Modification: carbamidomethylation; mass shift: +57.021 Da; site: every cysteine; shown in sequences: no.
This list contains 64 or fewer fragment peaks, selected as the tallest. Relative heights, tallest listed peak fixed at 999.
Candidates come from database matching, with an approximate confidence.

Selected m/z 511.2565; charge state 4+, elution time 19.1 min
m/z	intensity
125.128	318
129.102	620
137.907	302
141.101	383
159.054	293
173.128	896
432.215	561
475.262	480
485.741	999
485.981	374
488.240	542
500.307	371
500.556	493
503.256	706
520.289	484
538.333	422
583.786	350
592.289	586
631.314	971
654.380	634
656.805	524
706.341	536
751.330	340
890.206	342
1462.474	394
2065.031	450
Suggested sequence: RTSSAQVEGGVHGLHSYEK
Conf.: very likely
Precursor error: -0.4 ppm
Matched intensity: 44%
Bonds covered: 6 of 18
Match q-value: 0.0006
Protein match: Inosine-5'-monophosphate dehydrogenase 2 (Impdh2, E9PU28)
Neutral mass: 2040.997 Da
Order taken from the database: R1-S4, G9-V11, H12-K19
Assigned peaks: 485.741 [y8^2], 592.289 [y11^2], 656.805 [y12^2], 706.341 [y13^2], 432.215 [b4], 503.256 [b5], 631.314 [b6], 129.102 [y1-H2O], 583.786 [y11-NH3^2]

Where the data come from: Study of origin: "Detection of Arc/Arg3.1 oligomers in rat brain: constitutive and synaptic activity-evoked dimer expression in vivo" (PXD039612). The sample was obtained from Rattus norvegicus. The sample was digested using trypsin. Setup: Orbitrap Exploris 480, HCD.